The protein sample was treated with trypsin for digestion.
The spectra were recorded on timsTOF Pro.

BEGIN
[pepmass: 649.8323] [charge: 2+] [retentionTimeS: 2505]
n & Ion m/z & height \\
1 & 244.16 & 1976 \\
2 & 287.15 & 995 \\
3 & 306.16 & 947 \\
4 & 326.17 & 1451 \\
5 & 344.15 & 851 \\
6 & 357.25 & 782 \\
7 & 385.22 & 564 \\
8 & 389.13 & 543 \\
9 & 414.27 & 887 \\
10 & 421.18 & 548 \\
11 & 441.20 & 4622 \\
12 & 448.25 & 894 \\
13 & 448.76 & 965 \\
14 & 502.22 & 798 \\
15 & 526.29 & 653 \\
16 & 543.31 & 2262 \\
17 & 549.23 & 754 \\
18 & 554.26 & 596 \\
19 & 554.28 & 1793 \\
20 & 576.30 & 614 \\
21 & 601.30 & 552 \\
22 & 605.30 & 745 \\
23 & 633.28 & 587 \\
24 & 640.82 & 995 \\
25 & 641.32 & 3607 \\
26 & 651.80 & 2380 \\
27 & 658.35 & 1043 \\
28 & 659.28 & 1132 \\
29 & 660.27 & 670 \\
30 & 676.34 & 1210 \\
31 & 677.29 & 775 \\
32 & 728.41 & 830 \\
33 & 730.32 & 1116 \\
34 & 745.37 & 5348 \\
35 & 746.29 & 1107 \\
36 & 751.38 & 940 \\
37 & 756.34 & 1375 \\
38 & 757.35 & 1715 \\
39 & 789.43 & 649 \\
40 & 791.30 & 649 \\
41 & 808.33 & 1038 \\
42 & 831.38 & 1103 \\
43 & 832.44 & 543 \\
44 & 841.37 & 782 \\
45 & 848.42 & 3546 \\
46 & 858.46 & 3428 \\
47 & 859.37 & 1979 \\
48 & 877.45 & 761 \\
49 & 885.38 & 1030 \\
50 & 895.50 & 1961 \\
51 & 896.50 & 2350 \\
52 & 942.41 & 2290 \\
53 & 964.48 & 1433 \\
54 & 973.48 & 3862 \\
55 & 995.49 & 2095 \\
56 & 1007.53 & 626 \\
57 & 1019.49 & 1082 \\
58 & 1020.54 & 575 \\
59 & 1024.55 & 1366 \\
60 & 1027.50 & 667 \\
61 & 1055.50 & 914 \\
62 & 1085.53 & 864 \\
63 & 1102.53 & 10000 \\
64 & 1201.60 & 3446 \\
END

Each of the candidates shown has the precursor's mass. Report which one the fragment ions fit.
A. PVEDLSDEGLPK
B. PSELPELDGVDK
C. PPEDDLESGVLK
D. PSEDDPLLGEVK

Option A. In terms of matched b and y ions, the counts are 19 for A, 2 for B, 2 for C and 2 for D.

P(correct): 99%
Peak labels: 244.16 = y2; 326.17 = b3; 344.15 = internal-VED; 357.25 = y3; 389.13 = internal-SDEG; 414.27 = y4; 441.20 = b4; 526.29 = y5-NH3; 543.31 = y5; 554.28 = b5; 601.30 = y11^2; 640.82 = p-H2O^2; 641.32 = b6; 658.35 = y6; 745.37 = y7; 756.34 = b7; 858.46 = y8; 885.38 = b8; 942.41 = b9; 973.48 = y9; 1027.50 = a10; 1055.50 = b10; 1102.53 = y10; 1201.60 = y11